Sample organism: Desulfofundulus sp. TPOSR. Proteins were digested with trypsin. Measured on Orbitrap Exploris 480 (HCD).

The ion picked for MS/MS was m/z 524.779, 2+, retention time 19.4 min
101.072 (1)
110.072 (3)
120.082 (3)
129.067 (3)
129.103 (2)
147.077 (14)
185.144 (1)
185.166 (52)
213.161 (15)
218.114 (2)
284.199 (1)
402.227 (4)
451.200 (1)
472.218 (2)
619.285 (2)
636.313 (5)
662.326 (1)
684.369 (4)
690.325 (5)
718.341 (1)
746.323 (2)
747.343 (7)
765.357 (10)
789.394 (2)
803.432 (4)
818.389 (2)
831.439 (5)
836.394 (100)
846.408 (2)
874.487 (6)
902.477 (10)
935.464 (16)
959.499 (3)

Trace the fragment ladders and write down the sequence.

The precursor at m/z 524.779, charge 2+, has a neutral mass of 1047.543 Da.

y ions, from the C-terminus, starting at water plus a proton (19.018):
y(n) 147.077: +128.059 = a gap that fits Q, or A + G (order open)
y(n) 218.114: +71.037 = A
y(n) 636.313: +418.199 = an unassigned stretch
y(n) 765.357: +129.044 = E
y(n) 836.394: +71.037 = A
y(n) 935.464: +99.070 = V
MH+ exceeds the last y ion by 113.09, corresponding to L/I

b ladder as read from the N-terminus, with a proton (1.007) as the base:
b2 213.161: +212.154 = a gap that fits L/I + V (order open)
b3 284.199: +71.038 = A
b(n) 684.369: +400.170 = an unassigned stretch
b(n) 831.439: +147.070 = F
b(n) 902.477: +71.038 = A
b(n) 959.499: +57.022 = G
What remains between the final b ion and the whole peptide (MH+, less water)? 71.04 = A

Across the two ladders, b 684.369 to the complement of y 636.313: 271.12 = a gap that fits D + R (order open)

That gives LVAE[271.12 Da]FAGA; these steps do not settle the rest. Leu and Ile weigh the same, so both are written L.

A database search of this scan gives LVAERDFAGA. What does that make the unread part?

The gap of 271.12 is RD, calculated 271.128.
The whole peptide comes to 1047.535 Da, against 1047.543 measured.

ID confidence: 99%
Peaks accounted for: immonium F 120.082, y2-H2O 129.067, y2 147.077, a2 185.166, b2 213.161, y3 218.114, b3 284.199, internal-AERD 472.218, y6-NH3 619.285, y6 636.313, b6 684.369, y7-H2O 747.343, y7 765.357, y8-H2O 818.389, b7 831.439, y8 836.394, a8 874.487, b8 902.477, y9 935.464, b9 959.499